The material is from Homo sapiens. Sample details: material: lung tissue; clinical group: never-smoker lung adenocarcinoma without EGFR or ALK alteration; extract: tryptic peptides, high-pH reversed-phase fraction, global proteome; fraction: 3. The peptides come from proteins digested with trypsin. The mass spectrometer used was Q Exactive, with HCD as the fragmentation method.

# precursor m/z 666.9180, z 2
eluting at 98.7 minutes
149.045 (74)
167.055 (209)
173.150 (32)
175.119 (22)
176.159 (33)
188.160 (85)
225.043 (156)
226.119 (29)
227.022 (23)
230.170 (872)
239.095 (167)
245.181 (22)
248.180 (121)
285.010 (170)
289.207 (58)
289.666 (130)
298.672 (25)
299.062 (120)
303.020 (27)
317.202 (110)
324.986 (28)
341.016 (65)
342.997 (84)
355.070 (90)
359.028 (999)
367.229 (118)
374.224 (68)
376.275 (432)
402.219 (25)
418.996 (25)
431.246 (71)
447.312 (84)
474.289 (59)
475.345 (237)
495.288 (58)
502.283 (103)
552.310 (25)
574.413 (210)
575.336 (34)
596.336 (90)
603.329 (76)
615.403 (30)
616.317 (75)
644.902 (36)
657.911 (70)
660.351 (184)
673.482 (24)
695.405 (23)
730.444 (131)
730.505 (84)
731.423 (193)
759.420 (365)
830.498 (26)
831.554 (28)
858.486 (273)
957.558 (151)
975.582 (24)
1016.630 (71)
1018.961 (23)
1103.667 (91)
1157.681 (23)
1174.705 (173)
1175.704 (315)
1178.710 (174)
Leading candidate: [TMT6plex]-SGGATGVVVK[TMT6plex]
Est. probability: 0.99
Modifications: a TMT 6/10/11-plex tag on the N-terminus and a TMT 6/10/11-plex tag on K10; Formula: C53[13C]8H107N13[15N]2O17; Theoretical neutral mass: 1331.8178 Da; Error: +2.7 ppm; Intensity explained: 47%; Protein: Regulator of MON1-CCZ1 complex (RMC1, Q96DM3); Position in protein: 40-49; Organism: Homo sapiens; Observed mass: 1331.821 Da; Residues whose order the peaks leave open: none
Peak labels: cleaved tag = 230.170; a1 = 289.207; b1 = 317.202; b2 = 374.224; y1 = 376.275; b3 = 431.246; a4 = 474.289; y2 = 475.345; b4 = 502.283; y3 = 574.413; a5 = 575.336; b5 = 603.329; precursor-18^2 = 657.911; b6 = 660.351; y4 = 673.482; y5 = 730.505; a7 = 731.423; b7 = 759.420; a8 = 830.498; y6 = 831.554; b8 = 858.486; b9 = 957.558; y9 = 1016.630